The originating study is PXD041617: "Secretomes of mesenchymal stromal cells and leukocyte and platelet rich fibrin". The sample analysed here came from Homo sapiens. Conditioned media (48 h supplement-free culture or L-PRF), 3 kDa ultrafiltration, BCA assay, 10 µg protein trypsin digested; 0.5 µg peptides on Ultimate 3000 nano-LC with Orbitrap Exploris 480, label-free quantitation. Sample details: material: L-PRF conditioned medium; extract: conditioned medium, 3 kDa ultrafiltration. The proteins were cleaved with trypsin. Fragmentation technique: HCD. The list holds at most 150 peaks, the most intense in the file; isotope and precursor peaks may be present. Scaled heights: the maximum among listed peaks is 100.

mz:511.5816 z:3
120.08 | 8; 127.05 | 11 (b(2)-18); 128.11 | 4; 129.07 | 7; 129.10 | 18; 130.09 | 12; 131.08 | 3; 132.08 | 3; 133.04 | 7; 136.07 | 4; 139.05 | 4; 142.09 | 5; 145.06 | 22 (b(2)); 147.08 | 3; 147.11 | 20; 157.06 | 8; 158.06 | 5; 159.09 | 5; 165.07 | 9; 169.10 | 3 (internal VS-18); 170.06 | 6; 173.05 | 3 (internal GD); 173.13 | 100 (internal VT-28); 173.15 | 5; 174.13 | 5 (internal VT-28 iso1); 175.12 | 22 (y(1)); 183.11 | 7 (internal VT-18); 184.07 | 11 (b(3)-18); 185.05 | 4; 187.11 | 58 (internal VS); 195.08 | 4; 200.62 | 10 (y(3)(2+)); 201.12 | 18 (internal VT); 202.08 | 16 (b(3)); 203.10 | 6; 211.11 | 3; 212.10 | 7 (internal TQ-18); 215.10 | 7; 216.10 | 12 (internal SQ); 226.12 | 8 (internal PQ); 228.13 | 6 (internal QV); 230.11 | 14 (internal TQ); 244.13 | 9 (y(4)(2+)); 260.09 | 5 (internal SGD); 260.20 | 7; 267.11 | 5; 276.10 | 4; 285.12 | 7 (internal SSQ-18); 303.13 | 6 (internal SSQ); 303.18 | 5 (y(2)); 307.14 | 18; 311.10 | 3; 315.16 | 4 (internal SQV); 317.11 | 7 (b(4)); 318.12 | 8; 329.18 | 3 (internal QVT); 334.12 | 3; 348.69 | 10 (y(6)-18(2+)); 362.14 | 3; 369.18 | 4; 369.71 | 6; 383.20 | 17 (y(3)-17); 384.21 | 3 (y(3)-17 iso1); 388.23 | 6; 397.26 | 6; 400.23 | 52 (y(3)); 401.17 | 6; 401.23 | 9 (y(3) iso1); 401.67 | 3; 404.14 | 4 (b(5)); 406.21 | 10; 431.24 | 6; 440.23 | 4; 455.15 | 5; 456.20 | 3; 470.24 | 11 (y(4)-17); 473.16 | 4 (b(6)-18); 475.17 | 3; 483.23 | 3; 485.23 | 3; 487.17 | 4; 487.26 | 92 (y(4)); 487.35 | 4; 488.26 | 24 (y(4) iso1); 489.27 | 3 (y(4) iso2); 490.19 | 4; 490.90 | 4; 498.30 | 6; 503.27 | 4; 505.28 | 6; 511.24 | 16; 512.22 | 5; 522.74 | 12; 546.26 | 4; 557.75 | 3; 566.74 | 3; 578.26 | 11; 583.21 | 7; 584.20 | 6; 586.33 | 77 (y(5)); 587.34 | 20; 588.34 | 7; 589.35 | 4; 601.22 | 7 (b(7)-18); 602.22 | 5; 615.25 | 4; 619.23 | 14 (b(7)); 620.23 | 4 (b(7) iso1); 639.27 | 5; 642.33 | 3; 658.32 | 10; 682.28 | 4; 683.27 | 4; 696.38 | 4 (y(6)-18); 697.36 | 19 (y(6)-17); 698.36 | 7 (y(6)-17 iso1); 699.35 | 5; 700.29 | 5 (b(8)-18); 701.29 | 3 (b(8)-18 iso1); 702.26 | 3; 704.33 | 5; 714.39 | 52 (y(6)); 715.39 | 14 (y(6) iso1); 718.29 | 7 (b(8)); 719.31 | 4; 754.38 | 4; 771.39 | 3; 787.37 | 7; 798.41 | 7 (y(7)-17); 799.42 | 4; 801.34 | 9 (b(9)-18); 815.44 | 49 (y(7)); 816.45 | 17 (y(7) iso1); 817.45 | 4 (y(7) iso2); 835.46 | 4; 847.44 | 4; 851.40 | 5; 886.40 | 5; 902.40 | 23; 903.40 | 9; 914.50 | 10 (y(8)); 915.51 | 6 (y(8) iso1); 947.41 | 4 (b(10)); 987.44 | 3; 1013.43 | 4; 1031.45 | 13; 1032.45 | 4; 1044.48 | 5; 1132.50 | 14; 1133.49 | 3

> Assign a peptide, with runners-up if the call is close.
GSGDSSQVTQVSPQR 0.99

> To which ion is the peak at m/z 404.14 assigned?
m/z: 404.14 | Ion: b(5) | Description: the first 5 residues (GSGDS), charge 1+

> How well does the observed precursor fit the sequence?
The m/z should be 511.5815 in theory, so the error is +0.2 ppm.

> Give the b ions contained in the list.
b2, b3, b4, b5, b7, b8 and b10.

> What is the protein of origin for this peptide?
Integrin beta-3 (ITGB3, P05106), residues 99 to 113.